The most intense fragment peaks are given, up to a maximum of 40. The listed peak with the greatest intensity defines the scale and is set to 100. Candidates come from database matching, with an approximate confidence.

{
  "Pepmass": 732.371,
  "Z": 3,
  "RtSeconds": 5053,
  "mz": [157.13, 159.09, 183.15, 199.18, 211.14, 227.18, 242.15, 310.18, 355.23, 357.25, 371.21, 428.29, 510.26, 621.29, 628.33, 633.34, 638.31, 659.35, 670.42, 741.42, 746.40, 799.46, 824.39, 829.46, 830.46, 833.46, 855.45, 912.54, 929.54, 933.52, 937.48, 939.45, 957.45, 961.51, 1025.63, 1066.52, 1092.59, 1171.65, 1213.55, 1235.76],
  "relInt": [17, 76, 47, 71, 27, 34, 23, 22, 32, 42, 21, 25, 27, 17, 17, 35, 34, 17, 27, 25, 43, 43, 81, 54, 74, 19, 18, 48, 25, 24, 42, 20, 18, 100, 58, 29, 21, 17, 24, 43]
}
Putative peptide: LIQLDSAIQM[+15.9949]ELWQEAYK 99%
Modifications: oxidation on M10
Formula: C99H155N23O31S
Calculated mass: 2194.0980 Da
Share of listed intensity explained: 36%
Bond coverage: 10 of 17
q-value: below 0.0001
Order taken from the database: L4-A7, I8-Q9, E15-A16, Y17-K18
Assigned peaks: 159.09 imm W; 199.18 a2; 227.18 b2; 310.18 y2; 355.23 b3; 510.26 y4; 621.29 y5-NH3; 638.31 y5; 741.42 b7; 824.39 y6; 937.48 y7; 1066.52 y8; 1213.55 y9
Probable co-eluting peptide: SREIFLSQPILLELEAPLK (3+, m/z 732.76): 357.25 y3; 428.29 y4; 670.42 y6; 799.46 y7; 912.54 y8; 961.51 b8; 1025.63 y9; 1171.65 b10; 1235.76 y11

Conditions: Sample source (organism): Nasonia vitripennis. Digestion enzyme: trypsin. The experiment used Q Exactive HF as its mass spectrometer.